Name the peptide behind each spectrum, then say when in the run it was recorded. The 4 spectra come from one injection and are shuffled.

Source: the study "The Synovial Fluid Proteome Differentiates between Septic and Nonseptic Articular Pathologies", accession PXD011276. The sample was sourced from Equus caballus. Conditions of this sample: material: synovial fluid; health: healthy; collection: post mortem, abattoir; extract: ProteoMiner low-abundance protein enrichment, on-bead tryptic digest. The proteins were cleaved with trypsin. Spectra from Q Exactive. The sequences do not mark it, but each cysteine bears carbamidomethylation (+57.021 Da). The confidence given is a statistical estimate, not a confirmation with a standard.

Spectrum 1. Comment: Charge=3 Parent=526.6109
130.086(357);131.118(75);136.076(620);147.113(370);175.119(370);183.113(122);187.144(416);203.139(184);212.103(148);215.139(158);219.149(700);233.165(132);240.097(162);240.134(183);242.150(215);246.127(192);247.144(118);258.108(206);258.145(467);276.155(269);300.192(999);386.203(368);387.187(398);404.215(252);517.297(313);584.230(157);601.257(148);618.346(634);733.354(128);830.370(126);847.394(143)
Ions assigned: 130.086 y1-NH3 | 147.113 y1 | 187.144 int(LT-CO) | 215.139 int(LT) | 219.149 a2 | 240.097 int(QE-H2O) | 242.150 int(LQ) | 247.144 b2 | 258.108 int(QE) | 258.145 y2-H2O | 276.155 y2 | 386.203 y3-H2O | 387.187 y3-NH3 | 404.215 y3 | 517.297 y4 | 618.346 y5 | 733.354 b6 | 830.370 b7-NH3 | 847.394 b7
Candidate: FVKEDNNLTLQEK - 99%
RT: 26.7 min

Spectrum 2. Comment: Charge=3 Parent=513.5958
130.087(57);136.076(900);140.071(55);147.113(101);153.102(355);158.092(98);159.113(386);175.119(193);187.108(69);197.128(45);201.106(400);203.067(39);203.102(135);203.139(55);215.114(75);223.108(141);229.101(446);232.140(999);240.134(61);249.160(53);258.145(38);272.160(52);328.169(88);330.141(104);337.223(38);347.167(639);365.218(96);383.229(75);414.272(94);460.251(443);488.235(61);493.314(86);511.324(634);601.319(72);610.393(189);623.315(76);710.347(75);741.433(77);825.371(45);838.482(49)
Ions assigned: 136.076 imm. Y | 158.092 y1-NH3 | 175.119 y1 | 203.067 int(DS) | 203.102 a2 | 215.114 y2-NH3 | 232.140 y2 | 240.134 int(EK-H2O) | 258.145 int(EK) | 330.141 y3-NH3 | 347.167 y3 | 460.251 y4 | 488.235 b4 | 601.319 b5 | 623.315 y5 | 710.347 y6 | 825.371 y7
Candidate: TEKELLDSYIDGR - 99%
Further peaks fit a co-eluting peptide: SVPMVPPGIK [z=2] - 147.113 y1 | 187.108 b2 | 414.272 y4 | 511.324 y5 | 610.393 y6 | 741.433 y7 | 838.482 y8
RT: 37.8 min

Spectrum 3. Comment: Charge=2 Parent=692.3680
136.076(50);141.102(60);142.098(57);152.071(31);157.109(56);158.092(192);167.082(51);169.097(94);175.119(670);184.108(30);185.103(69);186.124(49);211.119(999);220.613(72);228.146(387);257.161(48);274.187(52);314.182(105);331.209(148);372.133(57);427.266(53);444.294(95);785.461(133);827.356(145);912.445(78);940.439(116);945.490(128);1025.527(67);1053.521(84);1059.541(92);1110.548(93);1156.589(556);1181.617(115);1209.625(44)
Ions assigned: 157.109 y1-H2O | 158.092 y1-NH3 | 175.119 y1 | 211.119 b2-NH3 | 228.146 b2 | 257.161 y2-NH3 | 274.187 y2 | 314.182 y3-NH3 | 331.209 y3 | 372.133 int(PNC) | 427.266 y4-NH3 | 444.294 y4 | 785.461 y8 | 827.356 b8 | 912.445 a9 | 940.439 b9 | 945.490 y9 | 1025.527 a10 | 1053.521 b10 | 1059.541 y10 | 1110.548 b11 | 1156.589 y11 | 1181.617 a12 | 1209.625 b12
Candidate: ARPNCGGNLLGVR - 99%
RT: 25.7 min

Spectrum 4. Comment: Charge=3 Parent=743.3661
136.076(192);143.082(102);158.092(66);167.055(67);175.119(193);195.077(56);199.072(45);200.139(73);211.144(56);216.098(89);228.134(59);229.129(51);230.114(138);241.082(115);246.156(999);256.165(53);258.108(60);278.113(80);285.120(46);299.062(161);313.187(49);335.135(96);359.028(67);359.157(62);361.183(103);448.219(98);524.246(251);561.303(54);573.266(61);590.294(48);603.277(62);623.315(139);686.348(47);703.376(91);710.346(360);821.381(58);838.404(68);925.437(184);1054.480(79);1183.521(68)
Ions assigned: 136.076 imm. Y | 143.082 b2 | 158.092 y1-NH3 | 175.119 y1 | 200.139 int(NI-CO) | 216.098 int(SQ) | 228.134 int(NI) | 229.129 y2-NH3 | 230.114 int(TQ) | 246.156 y2 | 256.165 b3 | 258.108 int(QE) | 278.113 int(YN) | 313.187 b4 | 335.135 int(GYN) | 359.157 int(TQE) | 361.183 y3 | 448.219 int(LGYN) | 524.246 y4 | 573.266 b6-NH3 | 590.294 b6 | 623.315 y5 | 686.348 b7-NH3 | 703.376 b7 | 710.346 y6 | 821.381 y7-NH3 | 838.404 y7 | 925.437 y8 | 1054.480 y9 | 1183.521 y10
Candidate: AALGYNILTQEESQSVYDAR - 99%
RT: 50.6 min